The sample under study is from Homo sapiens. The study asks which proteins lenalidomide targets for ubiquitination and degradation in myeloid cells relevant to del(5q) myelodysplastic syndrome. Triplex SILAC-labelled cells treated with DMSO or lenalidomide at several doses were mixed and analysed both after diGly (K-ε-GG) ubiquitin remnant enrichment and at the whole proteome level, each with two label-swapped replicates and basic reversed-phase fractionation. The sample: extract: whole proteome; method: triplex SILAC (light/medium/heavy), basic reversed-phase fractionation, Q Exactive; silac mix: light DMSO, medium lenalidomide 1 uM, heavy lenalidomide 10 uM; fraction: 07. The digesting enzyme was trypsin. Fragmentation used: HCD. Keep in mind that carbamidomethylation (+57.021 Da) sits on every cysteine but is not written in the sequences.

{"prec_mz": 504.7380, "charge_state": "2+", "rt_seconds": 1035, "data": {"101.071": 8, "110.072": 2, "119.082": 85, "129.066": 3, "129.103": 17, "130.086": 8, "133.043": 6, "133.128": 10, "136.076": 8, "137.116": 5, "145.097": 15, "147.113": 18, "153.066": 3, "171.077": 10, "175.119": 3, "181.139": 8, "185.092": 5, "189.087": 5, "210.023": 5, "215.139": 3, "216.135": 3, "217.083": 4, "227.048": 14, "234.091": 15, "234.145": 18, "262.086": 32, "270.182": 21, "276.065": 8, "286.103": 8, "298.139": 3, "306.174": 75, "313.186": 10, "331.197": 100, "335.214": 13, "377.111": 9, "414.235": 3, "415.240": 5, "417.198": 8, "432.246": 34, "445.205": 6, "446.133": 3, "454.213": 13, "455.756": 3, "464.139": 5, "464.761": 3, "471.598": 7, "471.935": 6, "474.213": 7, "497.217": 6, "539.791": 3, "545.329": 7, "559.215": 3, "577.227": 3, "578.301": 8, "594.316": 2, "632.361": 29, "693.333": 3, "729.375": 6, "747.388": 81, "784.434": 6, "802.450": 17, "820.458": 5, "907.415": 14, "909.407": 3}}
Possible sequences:
#1 TCDSITPSK | 0.99
Chemical formula: C40H69N11O17S
Bonds covered: 8 of 8
Protein: Nucleolar protein 8 (NOL8, Q76FK4)
Location: 258-266
Observed mass: 1007.461 Da
Order not fixed by the main ion series: none
Fragment ions:
y3 331.197
y7 747.388
y4 432.246
b2 262.086
y6 632.361
y1 147.113
y2 234.145
y1-H2O 129.103
a2 234.091
y8 907.415
y8++ 454.213
y3-H2O 313.186
b3 377.111
internal DSIT 417.198
y1-NH3 130.086
internal CD 276.065
y5 545.329
Imm-C(cam) 133.043
y8-H2O++ 445.205
y7-H2O 729.375
internal PS 185.092
b4-H2O 446.133
b5-H2O 559.215
y4-H2O 414.235
b5 577.227
internal IT 215.139
y2-H2O 216.135